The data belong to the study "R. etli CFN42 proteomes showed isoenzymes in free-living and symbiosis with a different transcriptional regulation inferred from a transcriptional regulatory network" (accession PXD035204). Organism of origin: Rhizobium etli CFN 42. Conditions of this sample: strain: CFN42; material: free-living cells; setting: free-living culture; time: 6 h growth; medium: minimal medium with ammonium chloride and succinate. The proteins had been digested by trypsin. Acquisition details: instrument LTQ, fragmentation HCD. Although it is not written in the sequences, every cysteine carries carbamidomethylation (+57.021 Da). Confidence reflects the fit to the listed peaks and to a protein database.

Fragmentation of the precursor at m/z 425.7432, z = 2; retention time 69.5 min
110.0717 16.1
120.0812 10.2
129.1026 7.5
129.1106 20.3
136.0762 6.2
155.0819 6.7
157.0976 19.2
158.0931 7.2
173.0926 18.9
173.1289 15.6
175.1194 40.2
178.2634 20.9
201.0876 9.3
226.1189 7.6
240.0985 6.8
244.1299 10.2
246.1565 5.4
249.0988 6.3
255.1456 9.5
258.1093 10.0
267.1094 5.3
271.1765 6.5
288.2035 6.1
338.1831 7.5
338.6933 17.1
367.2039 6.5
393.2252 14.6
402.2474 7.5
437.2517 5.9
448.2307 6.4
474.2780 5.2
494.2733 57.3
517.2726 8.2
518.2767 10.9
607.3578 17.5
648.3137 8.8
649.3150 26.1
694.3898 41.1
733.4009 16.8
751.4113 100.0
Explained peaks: 175.1194 y1; 246.1565 y2; 393.2252 y3; 494.2733 y4; 607.3578 y5; 694.3898 y6; 751.4113 y7; 157.0976 b2; 244.1299 b3; 158.0931 y1-17; 338.6933 y6-18(2+); 733.4009 y7-18; 367.2039 y7-18(2+); 226.1189 b3-18; 129.1026 a2; 120.0812 imm(F)
Leading candidate: VGSLTFAR
Estimated probability: 99%
Other contenders: none in contention
Molecular formula: C38H63N11O11
Precursor mass error: +1.2 ppm
Bonds covered: 7 of 7
Protein match: Elongation factor G (fusA, Q2K9L9)
Peptide ends: one end was not made by the enzyme
Order not shown by the fragments: none